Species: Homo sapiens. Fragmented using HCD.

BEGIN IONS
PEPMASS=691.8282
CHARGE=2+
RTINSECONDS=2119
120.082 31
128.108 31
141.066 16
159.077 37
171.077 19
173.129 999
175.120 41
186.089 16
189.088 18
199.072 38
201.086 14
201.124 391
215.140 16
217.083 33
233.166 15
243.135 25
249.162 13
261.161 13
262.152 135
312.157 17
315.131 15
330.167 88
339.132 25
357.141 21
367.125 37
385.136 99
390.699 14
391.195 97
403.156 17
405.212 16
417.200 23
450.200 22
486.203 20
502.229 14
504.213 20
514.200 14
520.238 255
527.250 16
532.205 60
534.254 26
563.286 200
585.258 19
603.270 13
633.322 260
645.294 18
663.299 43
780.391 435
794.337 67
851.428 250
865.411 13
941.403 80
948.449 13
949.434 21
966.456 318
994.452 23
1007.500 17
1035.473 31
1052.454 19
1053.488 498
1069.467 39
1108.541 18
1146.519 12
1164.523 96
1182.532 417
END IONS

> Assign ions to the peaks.
120.082 imm(F); 173.129 a2; 175.120 y1; 189.088 internal-ES-28; 199.072 internal-ES-18; 201.124 b2; 215.140 internal-IE-28; 217.083 internal-ES; 233.166 internal-FI-28; 243.135 internal-IE; 261.161 internal-FI; 262.152 y2; 312.157 b3-18; 330.167 b3; 390.699 y6^2; 391.195 y3; 417.200 b4; 502.229 y4-18; 520.238 y4; 527.250 y9^2; 585.258 b6-18; 603.270 b6; 633.322 y5; 780.391 y6; 851.428 y7; 948.449 y8-18; 949.434 y8-17; 966.456 y8; 1035.473 y9-18; 1053.488 y9; 1164.523 y10-18; 1182.532 y10

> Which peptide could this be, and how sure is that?
SIESN[Deamidated]AFIEESR - confident, 99%

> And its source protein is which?
Protein Smaug homolog 2 (SAMD4B, Q5PRF9), residues 112 to 123.

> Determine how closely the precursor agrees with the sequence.
theoretical_mz=691.8253; error=+4.1 ppm.

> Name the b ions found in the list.
b2, b3, b4 and b6.

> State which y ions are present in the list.
y1, y2, y3, y4, y5, y6, y7, y8, y9 and y10.